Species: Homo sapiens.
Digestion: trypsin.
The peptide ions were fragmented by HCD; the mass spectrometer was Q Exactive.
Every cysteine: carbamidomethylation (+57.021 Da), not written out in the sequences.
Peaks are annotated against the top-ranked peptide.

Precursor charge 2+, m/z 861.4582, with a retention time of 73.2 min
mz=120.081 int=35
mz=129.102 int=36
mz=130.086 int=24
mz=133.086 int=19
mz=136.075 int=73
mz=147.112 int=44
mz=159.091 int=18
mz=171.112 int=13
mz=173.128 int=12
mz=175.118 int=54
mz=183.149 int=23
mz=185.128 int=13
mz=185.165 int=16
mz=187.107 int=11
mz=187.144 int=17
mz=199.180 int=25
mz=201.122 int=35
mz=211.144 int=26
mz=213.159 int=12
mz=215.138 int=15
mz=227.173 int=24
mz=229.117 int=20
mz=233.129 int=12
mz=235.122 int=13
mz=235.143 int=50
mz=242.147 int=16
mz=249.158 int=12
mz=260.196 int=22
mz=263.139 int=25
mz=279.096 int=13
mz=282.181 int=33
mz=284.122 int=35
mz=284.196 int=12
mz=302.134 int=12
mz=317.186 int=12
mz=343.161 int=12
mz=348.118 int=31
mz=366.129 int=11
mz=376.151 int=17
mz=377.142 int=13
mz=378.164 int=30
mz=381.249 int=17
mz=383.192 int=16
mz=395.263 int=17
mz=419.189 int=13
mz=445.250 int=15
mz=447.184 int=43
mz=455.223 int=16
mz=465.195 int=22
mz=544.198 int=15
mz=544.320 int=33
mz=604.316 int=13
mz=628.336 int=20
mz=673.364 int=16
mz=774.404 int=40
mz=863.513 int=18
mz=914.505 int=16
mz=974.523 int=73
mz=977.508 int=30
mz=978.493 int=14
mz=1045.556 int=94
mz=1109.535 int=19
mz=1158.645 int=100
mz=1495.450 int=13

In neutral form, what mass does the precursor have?
Applying (m/z − 1.00728) × 2 yields 1720.902 Da.

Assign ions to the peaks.
136.075 [Y immonium] | 173.128 [internal LS-CO] | 175.118 [y1] | 185.128 [internal LA] | 185.165 [internal VL-CO] | 187.107 [internal SV] | 201.122 [internal LS] | 213.159 [internal VL] | 229.117 [internal EV] | 235.143 [a2] | 263.139 [b2] | 279.096 [internal YD] | 284.122 [internal DSV-H2O] | 284.196 [internal VLA] | 302.134 [internal DSV] | 348.118 [internal YDS-H2O] | 366.129 [internal YDS] | 378.164 [b3] | 445.250 [y4] | 447.184 [b4-H2O] | 465.195 [b4] | 544.320 [y5] | 673.364 [y6] | 774.404 [y7] | 974.523 [y9] | 1045.556 [y10] | 1158.645 [y11]

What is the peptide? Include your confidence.
VYDSVLALSTEVQAAR [99%]